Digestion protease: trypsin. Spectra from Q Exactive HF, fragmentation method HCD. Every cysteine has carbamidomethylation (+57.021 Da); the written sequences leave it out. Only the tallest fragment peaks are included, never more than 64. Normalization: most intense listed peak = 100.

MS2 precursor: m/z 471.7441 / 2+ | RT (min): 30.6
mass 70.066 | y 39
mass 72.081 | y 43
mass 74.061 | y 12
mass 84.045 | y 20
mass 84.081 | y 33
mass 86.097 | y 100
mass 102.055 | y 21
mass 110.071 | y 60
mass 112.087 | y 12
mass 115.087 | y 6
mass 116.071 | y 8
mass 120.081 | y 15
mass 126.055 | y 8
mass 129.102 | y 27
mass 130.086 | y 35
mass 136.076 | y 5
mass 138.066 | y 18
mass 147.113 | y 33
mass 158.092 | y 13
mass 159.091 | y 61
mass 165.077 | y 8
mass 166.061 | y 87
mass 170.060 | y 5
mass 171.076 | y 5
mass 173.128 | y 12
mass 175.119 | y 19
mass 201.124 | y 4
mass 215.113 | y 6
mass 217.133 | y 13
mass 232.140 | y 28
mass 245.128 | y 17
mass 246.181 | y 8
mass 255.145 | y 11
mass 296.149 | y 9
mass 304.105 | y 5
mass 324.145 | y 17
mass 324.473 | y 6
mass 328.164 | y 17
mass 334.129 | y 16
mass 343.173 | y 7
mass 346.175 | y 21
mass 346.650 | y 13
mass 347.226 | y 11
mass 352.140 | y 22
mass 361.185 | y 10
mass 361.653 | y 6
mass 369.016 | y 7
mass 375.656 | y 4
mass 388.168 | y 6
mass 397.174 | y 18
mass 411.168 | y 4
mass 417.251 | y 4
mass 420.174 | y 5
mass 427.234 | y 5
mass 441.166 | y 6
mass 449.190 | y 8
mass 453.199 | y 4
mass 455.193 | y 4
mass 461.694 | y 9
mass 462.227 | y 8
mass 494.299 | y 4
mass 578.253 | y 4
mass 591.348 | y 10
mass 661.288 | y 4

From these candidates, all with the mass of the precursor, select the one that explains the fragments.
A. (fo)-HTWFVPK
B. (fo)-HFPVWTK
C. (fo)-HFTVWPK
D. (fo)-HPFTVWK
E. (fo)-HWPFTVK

E.

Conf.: 90%
Assigned peaks:
147.113	y1
246.181	y2
347.226	y3
494.299	y4
591.348	y5
166.061	b1
352.140	b2
449.190	b3
129.102	y1-H2O
130.086	y1-NH3
334.129	b2-H2O
578.253	b4-H2O
138.066	a1
324.145	a2
173.128	internal-TV-CO
201.124	internal-TV
217.133	internal-PF-CO
245.128	internal-PF
328.164	internal-PFT-H2O
346.175	internal-PFT
70.066	imm P
72.081	imm V
74.061	imm T
84.081	imm K-NH3
110.071	imm H
120.081	imm F
159.091	imm W